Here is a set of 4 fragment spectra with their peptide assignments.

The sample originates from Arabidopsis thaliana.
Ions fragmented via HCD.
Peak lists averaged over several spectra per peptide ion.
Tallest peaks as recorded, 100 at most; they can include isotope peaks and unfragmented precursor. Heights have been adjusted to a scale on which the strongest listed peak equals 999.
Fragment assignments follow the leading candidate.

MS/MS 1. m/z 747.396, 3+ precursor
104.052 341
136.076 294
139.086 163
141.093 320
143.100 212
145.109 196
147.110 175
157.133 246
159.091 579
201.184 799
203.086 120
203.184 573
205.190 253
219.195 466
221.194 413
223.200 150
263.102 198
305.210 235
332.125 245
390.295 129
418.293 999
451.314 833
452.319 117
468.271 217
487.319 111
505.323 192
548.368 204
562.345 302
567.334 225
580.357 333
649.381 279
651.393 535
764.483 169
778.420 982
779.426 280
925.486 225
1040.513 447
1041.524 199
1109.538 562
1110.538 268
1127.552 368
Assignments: y_1 451.314 | y_2 580.357 | y_3 651.393 | y_4 764.483 | b_1 418.293 | b_2 505.323 | b_3 562.345 | b_4 649.381 | b_5 778.420 | b_6 925.486 | b_7 1040.513 | b_8 1127.552 | b_2-H2O 487.319 | b_8-H2O 1109.538 | a_1 390.295 | internal MA 203.086 | internal FD 263.102 | immonium M 104.052 | tag ion 305.210 | y_1 M+1 452.319 | b_5 M+1 779.426 | b_7 M+1 1041.524 | b_8-H2O M+1 1110.538
Proposed sequence: [iTRAQ8plex]-LSGSEFDSFMAIAEK[iTRAQ8plex]
Confidence: confident, 99%
Molecular formula: C86[13C]14H158N22[15N]2O31S; From protein: Protein disulfide isomerase-like 1-1 (PDIL1-1, Q9XI01); Protein positions: 171-185; Taxon: Arabidopsis thaliana

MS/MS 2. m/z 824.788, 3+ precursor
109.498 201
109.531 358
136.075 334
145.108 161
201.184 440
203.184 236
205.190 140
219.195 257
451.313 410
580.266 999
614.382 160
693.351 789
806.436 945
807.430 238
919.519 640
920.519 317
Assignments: y_1 451.313 | y_2 614.382 | b_2 580.266 | b_3 693.351 | b_4 806.436 | b_5 919.519 | immonium Y 136.075 | b_4 M+1 807.430 | b_5 M+1 920.519
Proposed sequence: [iTRAQ8plex]-C[Carbamidomethyl]DILLLGGGM[Oxidation]IFTFYK[iTRAQ8plex]
Confidence: fairly confident, 90%
Molecular formula: C101[13C]14H182N24[15N]2O29S2

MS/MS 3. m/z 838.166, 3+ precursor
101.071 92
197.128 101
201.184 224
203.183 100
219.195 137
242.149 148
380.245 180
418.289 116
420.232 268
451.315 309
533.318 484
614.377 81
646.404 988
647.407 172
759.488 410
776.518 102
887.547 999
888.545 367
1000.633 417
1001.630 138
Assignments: y_1 451.315 | y_2 614.377 | b_1 420.232 | b_2 533.318 | b_3 646.404 | b_4 759.488 | b_5 887.547 | b_6 1000.633 | internal LQ 242.149 | immonium Q 101.071 | b_3 M+1 647.407 | b_5 M+1 888.545 | b_6 M+1 1001.630
Proposed sequence: [iTRAQ8plex]-DLILQIIGEISVAGATYK[iTRAQ8plex]
Confidence: fairly confident, 90%
Molecular formula: C101[13C]14H194N26[15N]2O33; From protein: 3-isopropylmalate dehydratase large subunit, chloroplastic (IIL1, Q94AR8); Protein positions: 253-270; Taxon: Arabidopsis thaliana

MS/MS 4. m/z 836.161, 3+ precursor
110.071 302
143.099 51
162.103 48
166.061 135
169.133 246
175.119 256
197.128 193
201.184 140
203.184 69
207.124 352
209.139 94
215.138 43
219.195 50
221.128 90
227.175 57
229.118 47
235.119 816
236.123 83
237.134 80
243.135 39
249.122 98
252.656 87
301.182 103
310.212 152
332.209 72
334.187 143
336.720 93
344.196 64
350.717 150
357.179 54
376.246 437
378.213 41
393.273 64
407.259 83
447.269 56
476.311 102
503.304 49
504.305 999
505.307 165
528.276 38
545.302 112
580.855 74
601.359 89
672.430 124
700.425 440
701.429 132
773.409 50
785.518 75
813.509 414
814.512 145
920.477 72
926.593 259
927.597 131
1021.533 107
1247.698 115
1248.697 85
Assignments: y_1 175.119 | y_4 545.302 | y_6 773.409 | y_7 920.477 | y_8 1021.533 | y_10 1247.698 | b_1 376.246 | b_2 504.305 | b_3 601.359 | b_4 700.425 | b_5 813.509 | b_6 926.593 | b_8^2 580.855 | y_4-NH3 528.276 | a_2 476.311 | a_4 672.430 | a_5 785.518 | internal PV-CO 169.133 | internal PV 197.128 | internal PH-CO 207.124 | internal HV-CO 209.139 | internal LT 215.138 | internal TF-CO 221.128 | internal LL 227.175 | internal VE 229.118 | internal PH 235.119 | internal HV 237.134 | internal LE 243.135 | internal TF 249.122 | internal PVL 310.212 | internal PHV 334.187 | internal VEQ 357.179 | internal LPHV 447.269 | immonium H 110.071 | internal PH M+1 236.123 | b_2 M+1 505.307 | b_4 M+1 701.429 | b_5 M+1 814.512 | b_6 M+1 927.597 | y_10 M+1 1248.697
Proposed sequence: [iTRAQ8plex]-AQPVLLPHVLLTFVEQLER
Confidence: confident, 99%
Molecular formula: C110[13C]7H192N29[15N]O30; From protein: Argininosuccinate lyase, chloroplastic (At5g10920, Q9LEU8); Protein positions: 216-234; Taxon: Arabidopsis thaliana